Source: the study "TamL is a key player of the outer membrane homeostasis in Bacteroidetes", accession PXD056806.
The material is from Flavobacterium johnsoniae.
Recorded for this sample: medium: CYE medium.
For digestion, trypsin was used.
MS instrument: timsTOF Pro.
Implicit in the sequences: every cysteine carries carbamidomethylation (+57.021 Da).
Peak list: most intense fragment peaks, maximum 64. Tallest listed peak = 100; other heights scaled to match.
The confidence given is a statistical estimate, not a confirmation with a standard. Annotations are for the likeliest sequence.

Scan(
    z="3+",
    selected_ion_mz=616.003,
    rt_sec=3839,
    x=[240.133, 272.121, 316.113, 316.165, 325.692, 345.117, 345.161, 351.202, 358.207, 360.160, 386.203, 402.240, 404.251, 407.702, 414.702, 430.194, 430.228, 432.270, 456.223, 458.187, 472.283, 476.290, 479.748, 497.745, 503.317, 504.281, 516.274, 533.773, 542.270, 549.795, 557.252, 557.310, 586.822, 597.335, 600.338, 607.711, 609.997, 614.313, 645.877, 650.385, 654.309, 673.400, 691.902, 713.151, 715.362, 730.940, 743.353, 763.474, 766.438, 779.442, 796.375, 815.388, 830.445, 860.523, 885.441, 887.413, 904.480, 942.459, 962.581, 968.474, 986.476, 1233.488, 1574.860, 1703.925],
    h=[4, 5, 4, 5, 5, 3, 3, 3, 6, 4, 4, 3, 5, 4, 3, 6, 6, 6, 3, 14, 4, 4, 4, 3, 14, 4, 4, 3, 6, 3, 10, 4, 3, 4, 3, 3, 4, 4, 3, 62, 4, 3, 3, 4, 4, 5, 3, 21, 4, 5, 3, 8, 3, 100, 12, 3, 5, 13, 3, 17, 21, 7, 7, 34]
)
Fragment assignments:
mz,ion
404.251,y4
503.317,y5
650.385,y6
325.692,y6++
763.474,y7
860.523,y8
1574.860,y15
1703.925,y16
272.121,b3
458.187,b5
557.252,b6
407.702,b8++
885.441,b9
986.476,b10
542.270,b11++
472.283,y9-H2O++
779.442,y15-NH3++
796.375,b8-H2O
968.474,b10-H2O
430.194,a5
609.997,precursor-H2O+++
316.113,int AED
430.228,int KEAT
Proposed peptides:
1. AAEDAVKEATPIFVSAVK - almost certain, 99%
Modifications: none; Elemental formula: C83H136N20O27; Share of listed intensity explained: 69%; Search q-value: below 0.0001; Observed mass: 1844.987 Da; Order taken from the database: D4-A5, K7-E8, S15-K18